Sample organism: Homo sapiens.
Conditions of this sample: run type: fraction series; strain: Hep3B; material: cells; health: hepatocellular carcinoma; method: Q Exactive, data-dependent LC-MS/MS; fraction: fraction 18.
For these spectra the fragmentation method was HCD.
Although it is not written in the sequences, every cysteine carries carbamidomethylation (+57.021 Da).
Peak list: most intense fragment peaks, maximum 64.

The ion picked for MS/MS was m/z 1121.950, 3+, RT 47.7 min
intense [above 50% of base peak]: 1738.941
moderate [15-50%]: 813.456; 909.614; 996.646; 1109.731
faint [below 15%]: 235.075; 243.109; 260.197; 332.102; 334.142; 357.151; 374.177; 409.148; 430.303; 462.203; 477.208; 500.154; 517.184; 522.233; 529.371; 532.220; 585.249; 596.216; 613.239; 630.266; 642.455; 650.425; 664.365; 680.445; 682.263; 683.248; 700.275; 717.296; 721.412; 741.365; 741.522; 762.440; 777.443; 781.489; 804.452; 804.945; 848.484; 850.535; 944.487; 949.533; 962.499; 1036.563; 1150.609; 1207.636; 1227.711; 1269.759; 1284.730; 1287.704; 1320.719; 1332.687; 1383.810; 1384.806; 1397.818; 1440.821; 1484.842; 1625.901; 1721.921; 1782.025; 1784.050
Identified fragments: 260.197 y2+ +LK, 430.303 y4+ +GL, 529.371 y5+ +V, 642.455 y6+ +I, 741.522 y7+ +V, 909.614 y9+ +PA, 996.646 y10+ +S, 1109.731 y11+ +L, 1269.759 y12+ +C, 1383.810 y13+ +N, 1440.821 y14+ +G, 1625.901 y16+ +NA, 813.456 y16++, 804.452 y16-H2O++, 804.945 y16-NH3++, 243.109 int NAG, 332.102 int GNC, 357.151 int NAGN, 1384.806 y13+ iso1
ID: (ac)-GSPKGTIQVITQGTSLKNAGNCLSPAVIVGLLK (prob. 0.70) / GSPK(ac)GTIQVITQGTSLKNAGNCLSPAVIVGLLK (prob. 0.20)
The peaks do not settle the modification site.
From protein: D-3-phosphoglycerate dehydrogenase (PHGDH, O43175); Organism: Homo sapiens; Precursor neutral mass: 3362.828 Da